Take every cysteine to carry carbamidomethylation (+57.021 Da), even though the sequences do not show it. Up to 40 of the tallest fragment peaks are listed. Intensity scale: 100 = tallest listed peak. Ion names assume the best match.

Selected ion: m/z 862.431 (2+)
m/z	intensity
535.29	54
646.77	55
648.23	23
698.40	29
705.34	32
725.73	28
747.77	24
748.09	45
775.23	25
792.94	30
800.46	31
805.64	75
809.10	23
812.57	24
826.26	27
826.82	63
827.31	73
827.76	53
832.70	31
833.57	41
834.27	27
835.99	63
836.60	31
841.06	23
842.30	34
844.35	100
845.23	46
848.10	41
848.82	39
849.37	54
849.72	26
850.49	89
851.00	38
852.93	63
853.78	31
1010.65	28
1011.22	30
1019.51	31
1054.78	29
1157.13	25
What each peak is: 535.29 = y5 | 648.23 = y6 +I | 705.34 = y7 +G | 833.57 = y8 +Q | 1019.51 = b9
Interpretation: IEAFDTTLQGISSADR
Est. probability: 90%
PTMs: none | Calculated monoisotopic mass: 1722.8424 Da | Intensity explained: 11% | Backbone bonds with an ion: 4 of 15

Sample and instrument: Organism of origin: Arabidopsis thaliana. The study searches for proteins interacting with ARGONAUTE 1 (AGO1) in Arabidopsis seedlings grown under copper deficiency or copper sufficiency. Twin-Strep-tagged AGO1 complexes from independent transgenic lines were affinity purified and identified by tandem MS, with a TST-GFP line as a control for nonspecific binding. Experimental condition: strain: Col-0; material: seedlings; time: 12 days growth; extract: Strep-Tactin affinity purification of TST-AGO1 complexes. Protease for the digest: trypsin. The peptide ions were fragmented by CID; the mass spectrometer was Orbitrap Fusion. Fragment tolerance: 0.5 m/z.